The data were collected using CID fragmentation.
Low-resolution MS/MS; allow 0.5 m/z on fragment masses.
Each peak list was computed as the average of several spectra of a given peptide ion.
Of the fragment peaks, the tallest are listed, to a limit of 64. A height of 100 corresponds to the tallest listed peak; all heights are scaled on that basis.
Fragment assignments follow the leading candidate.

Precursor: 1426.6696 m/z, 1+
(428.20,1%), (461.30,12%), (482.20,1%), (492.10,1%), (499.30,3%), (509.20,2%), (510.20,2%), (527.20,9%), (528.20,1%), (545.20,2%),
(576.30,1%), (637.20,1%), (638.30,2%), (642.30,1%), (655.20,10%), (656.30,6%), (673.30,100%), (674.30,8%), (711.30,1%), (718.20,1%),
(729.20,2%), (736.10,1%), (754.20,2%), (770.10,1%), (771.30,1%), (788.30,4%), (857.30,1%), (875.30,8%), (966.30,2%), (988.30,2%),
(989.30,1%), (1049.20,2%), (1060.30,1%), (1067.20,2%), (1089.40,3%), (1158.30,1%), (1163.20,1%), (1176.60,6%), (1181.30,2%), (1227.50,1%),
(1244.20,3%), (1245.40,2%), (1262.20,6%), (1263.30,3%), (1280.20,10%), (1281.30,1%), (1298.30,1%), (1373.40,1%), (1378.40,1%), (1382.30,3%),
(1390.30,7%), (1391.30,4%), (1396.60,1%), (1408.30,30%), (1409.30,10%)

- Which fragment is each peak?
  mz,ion
673.30,y6
461.30,y4
655.20,y6-H2O
1280.20,b12
674.30,y6 isotope
875.30,y8
788.30,y7
1089.40,y10
966.30,b9
1281.30,b12 isotope

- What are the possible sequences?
  1) YSSTISDPDTNVK (very high)

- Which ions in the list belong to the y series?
  y4, y6, y7, y8 and y10.

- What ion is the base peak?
  m/z 673.30: y6, the last 6 residues (PDTNVK), charge 1+.

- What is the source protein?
  2-oxoglutarate dehydrogenase E1 component (sucA, P0AFG3), residues 76 to 88.